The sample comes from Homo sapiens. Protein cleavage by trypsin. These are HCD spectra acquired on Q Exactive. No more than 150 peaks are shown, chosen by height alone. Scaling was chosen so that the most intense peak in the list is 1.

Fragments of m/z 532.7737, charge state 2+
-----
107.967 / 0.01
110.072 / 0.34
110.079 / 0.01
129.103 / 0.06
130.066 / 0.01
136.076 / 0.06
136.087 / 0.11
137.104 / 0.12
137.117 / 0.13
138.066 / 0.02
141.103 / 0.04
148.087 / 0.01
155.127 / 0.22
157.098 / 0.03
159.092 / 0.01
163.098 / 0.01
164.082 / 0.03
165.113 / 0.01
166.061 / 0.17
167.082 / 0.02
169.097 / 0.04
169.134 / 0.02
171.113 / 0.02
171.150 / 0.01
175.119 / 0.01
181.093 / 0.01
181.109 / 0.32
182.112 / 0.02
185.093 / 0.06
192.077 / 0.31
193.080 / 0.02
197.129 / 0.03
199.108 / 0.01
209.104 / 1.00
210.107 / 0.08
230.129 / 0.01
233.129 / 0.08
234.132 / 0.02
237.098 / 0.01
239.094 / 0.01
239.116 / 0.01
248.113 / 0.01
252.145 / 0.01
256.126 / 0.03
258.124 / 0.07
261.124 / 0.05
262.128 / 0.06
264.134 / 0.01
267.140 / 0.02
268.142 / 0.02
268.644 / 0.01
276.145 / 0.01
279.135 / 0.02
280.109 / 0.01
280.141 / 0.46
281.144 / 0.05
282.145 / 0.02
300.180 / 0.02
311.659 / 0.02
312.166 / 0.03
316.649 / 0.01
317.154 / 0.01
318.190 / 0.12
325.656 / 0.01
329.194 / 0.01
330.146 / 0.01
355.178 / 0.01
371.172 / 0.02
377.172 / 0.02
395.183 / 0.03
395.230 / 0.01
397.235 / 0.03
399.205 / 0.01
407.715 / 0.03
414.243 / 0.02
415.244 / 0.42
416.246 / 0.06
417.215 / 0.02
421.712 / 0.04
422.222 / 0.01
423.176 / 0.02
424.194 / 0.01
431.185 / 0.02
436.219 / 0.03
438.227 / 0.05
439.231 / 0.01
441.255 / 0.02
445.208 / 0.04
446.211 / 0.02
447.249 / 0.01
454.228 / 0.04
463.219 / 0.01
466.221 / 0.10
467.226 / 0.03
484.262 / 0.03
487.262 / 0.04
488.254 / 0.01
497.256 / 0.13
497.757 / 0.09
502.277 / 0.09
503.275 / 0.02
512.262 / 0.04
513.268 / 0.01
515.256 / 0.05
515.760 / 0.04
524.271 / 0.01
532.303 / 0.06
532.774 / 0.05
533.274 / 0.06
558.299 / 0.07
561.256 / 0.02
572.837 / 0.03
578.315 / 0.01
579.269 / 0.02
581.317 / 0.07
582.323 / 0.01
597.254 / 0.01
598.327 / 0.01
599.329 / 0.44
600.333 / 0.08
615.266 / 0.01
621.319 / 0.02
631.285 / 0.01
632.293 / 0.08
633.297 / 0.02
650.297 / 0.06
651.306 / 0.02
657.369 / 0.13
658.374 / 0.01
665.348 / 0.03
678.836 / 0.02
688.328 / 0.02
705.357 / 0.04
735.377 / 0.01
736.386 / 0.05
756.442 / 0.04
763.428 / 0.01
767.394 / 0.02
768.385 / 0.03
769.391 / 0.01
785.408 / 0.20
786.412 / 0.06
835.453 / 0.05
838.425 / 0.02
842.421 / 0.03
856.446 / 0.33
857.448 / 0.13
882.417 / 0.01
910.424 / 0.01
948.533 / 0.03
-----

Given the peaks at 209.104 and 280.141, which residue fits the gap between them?
Difference 71.037, in line with alanine (A) (residue mass 71.037).

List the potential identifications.
AHAWPSPYK[+8.0142]
Est. probability: 0.99

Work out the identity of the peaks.
m/z 110.07: imm. H
m/z 136.08: imm. Y
m/z 137.12: y1-H2O
m/z 155.13: y1
m/z 157.10: int(PS-CO)
m/z 159.09: imm. W
m/z 167.08: int(PS-H2O)
m/z 181.11: a2
m/z 182.11: a2 M+1
m/z 185.09: int(PS)
m/z 209.10: b2
m/z 210.11: b2 M+1
m/z 230.13: int(AW-CO)
m/z 233.13: int(PY-CO)
m/z 234.13: int(PY-CO) M+1
m/z 252.15: a3
m/z 258.12: int(AW)
m/z 261.12: int(PY)
m/z 262.13: b3-H2O
m/z 264.13: int(PSP-H2O)
m/z 280.14: b3
m/z 281.14: b3 M+1
m/z 282.15: int(PSP)
m/z 300.18: y2-H2O
m/z 316.65: b6-H2O(2+)
m/z 317.15: b6-H2O(2+) M+1
m/z 318.19: y2
m/z 325.66: b6(2+)
m/z 355.18: int(AWP)
m/z 371.17: int(WPS)
m/z 395.18: int(HAW)
m/z 397.24: y3-H2O
m/z 415.24: y3
m/z 416.25: y3 M+1
m/z 438.23: a4
m/z 439.23: a4 M+1
m/z 445.21: int(PSPY)
m/z 446.21: int(PSPY) M+1
m/z 466.22: b4
m/z 467.23: b4 M+1
m/z 484.26: y4-H2O
m/z 488.25: y8-H2O(2+)
m/z 497.26: y8(2+)
m/z 497.76: y8(2+) M+1
m/z 502.28: y4
m/z 503.28: y4 M+1
m/z 532.77: precursor(2+)
m/z 533.27: precursor(2+) M+1
m/z 581.32: y5-H2O
m/z 582.32: y5-H2O M+1
m/z 599.33: y5
m/z 600.33: y5 M+1
m/z 632.29: b6-H2O
m/z 633.30: b6-H2O M+1
m/z 767.39: y6-H2O
m/z 768.39: y6-NH3
m/z 769.39: y6-NH3 M+1
m/z 785.41: y6
m/z 786.41: y6 M+1
m/z 856.45: y7
m/z 857.45: y7 M+1
m/z 910.42: b8

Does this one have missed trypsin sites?
None.

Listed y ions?
y1, y2, y3, y4, y5, y6, y7 and y8.

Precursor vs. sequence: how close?
m/z (calc) = 532.7738; error = -0.2 ppm.

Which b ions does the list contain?
b2, b3, b4, b6 and b8.